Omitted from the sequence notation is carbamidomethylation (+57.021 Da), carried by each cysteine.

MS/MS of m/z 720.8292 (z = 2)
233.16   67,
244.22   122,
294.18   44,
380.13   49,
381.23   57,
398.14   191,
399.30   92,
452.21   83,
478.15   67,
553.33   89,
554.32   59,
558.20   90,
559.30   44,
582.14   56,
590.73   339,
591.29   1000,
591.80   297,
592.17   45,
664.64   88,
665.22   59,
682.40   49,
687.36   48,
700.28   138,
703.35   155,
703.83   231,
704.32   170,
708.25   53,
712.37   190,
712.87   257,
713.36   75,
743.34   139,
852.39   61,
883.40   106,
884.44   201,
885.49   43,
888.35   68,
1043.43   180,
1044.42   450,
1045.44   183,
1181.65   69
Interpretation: LFHCSNETGTFK
ID confidence: very high
Molecular formula: C63H93N17O20S | Calculated mass: 1439.6503 Da | Precursor error: -4.5 ppm | Matched intensity: 27% | Cleavages seen: 8 of 11 | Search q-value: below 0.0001 | Protein: HP domain-containing protein (AB1Y20_017897, A0AB34JQ23) | Residues: 635-646 | Taxon: Prymnesium parvum
Annotated peaks: 233.16 = a2, 294.18 = y2, 381.23 = b3-NH3, 398.14 = b3, 452.21 = y4, 553.33 = y5, 558.20 = b4, 559.30 = b4 13C, 590.73 = y10^2, 664.64 = y11^2, 665.22 = y6-NH3, 682.40 = y6, 883.40 = y8, 888.35 = b7, 1043.43 = y9

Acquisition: The sample originates from Prymnesium parvum. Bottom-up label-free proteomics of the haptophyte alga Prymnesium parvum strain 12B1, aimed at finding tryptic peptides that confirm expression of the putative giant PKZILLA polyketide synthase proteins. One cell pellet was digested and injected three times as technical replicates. Sample conditions: strain: 12B1; material: lyophilized cell pellet; extract: tryptic peptides (urea/SDS lysate). Protease: trypsin. Setup: Orbitrap Fusion, CID. Low-resolution MS/MS; allow 0.5 m/z on fragment masses.